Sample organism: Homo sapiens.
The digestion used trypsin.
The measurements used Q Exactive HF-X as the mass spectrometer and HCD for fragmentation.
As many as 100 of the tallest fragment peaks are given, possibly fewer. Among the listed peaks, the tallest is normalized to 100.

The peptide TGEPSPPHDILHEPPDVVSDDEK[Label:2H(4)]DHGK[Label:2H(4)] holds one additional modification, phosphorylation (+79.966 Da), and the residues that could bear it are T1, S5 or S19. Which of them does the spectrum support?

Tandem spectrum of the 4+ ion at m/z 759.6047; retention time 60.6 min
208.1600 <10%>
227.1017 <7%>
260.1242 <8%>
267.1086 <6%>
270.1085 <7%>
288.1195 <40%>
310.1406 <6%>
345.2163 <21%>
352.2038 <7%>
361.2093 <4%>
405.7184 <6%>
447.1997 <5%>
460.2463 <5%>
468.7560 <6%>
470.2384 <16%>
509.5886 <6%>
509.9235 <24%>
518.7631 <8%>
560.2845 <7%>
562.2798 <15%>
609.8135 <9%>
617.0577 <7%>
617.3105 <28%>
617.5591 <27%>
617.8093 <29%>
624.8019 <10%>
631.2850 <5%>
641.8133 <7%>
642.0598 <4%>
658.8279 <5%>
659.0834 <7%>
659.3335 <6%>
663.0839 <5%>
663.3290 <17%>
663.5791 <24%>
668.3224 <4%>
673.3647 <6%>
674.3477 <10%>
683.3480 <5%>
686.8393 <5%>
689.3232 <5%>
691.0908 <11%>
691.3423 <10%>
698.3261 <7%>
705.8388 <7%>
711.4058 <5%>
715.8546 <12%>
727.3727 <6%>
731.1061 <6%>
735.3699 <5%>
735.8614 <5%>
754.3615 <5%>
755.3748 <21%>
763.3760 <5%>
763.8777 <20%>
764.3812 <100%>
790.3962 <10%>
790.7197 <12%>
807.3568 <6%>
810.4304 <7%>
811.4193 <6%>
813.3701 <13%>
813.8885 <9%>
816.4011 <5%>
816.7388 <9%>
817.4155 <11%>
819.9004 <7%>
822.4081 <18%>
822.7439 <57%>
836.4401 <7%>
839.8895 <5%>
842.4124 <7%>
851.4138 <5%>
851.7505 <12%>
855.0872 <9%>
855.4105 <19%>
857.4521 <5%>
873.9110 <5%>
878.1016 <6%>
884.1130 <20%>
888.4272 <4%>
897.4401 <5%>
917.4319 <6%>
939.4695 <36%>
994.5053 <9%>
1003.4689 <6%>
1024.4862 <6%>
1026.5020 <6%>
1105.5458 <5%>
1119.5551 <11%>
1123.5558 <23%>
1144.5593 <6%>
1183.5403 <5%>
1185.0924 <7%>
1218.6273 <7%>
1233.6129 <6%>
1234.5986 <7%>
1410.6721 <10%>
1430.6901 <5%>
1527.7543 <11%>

y14++ at 813.3701, y22+++ at 855.4105 and b13 at 1410.6721 will fit S19 but will not fit S5. b3 at 288.1195, y14++ at 813.3701 and y22+++ at 855.4105 can be matched with the modification on S19, but not with it on T1. The peptide is TGEPSPPHDILHEPPDVVS[Phospho]DDEK[Label:2H(4)]DHGK[Label:2H(4)]; the site is S19.

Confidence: 0.99
Ions assigned: 208.1600 [y2]; 260.1242 [a3]; 270.1085 [b3-H2O]; 288.1195 [b3]; 310.1406 [PPD internal]; 345.2163 [y3]; 352.2038 [y6-H2O++]; 361.2093 [y6++]; 447.1997 [PPHD internal]; 460.2463 [y4]; 560.2845 [y10-H3PO4++]; 609.8135 [y11-H3PO4++]; 631.2850 [y16+++]; 673.3647 [PPHDIL internal]; 705.8388 [b13++]; 715.8546 [y13-H3PO4++]; 754.3615 [b14++]; 764.3812 [y14-H3PO4++]; 813.3701 [y14++]; 836.4401 [y7]; 855.4105 [y22+++]; 897.4401 [y16-H3PO4++]; 1119.5551 [y10-H3PO4]; 1144.5593 [b11]; 1185.0924 [y21-H3PO4++]; 1218.6273 [y11-H3PO4]; 1233.6129 [y22-H3PO4++]; 1410.6721 [b13]; 1430.6901 [y13-H3PO4]; 1527.7543 [y14-H3PO4]